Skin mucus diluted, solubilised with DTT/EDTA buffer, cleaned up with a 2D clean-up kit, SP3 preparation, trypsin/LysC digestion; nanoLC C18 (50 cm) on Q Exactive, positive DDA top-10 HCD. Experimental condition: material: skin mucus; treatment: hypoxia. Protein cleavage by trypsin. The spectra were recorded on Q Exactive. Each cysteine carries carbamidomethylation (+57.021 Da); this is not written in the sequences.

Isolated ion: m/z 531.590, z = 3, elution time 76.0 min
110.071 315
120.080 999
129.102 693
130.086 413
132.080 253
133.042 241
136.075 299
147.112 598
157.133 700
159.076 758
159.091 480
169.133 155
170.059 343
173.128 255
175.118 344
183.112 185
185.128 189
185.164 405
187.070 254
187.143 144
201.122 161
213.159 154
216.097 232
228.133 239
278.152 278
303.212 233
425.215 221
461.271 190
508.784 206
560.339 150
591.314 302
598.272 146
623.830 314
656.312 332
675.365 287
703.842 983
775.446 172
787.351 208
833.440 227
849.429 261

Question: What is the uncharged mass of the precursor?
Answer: Taking the proton mass 1.00728 off the m/z and then multiplying by 3 gives 1591.748 Da.

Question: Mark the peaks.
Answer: 147.112: y1 +K; 461.271: y4 +TNV; 560.339: y5 +V; 675.365: y6 +D; 703.842: y12++; 656.312: b5; 787.351: b6 +M; 129.102: y1-H2O; 130.086: y1-NH3; 159.091: immonium W

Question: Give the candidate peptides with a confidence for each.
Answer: WTRPDMMDVTNVK (prob. 99%)